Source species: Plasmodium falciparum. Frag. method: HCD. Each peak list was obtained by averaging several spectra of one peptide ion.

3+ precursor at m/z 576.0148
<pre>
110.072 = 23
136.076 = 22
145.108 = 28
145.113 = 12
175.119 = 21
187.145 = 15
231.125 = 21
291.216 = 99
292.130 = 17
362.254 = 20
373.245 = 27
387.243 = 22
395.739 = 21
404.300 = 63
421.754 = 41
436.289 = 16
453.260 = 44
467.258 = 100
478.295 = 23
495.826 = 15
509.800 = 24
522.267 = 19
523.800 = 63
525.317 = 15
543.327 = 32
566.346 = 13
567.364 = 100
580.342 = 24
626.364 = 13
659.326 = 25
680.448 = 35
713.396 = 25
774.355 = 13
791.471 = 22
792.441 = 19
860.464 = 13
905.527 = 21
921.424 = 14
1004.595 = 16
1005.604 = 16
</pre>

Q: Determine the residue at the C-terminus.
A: Residue: lysine (K).

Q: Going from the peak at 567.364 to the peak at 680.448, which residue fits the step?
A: The gap comes to 113.084. The residue that fits is leucine or isoleucine (L/I), residue mass 113.084.

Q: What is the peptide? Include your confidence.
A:
1) [+144.1021]-ADK[+144.1021]GLC[+57.0215]LIYLK[+144.1021], 99%

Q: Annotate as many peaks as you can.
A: 136.076 -> imm(Y) | 145.108 -> intact tag | 291.216 -> y1+ | 387.243 -> b5++ | 404.300 -> y2+ | 467.258 -> b6++ | 523.800 -> b7++ | 525.317 -> y7-NH3++ | 567.364 -> y3+ | 580.342 -> b8++ | 680.448 -> y4+

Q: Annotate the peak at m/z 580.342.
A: Identity of m/z 580.342: b8++ - the first 8 residues (ADKGLCLI), charge 2+.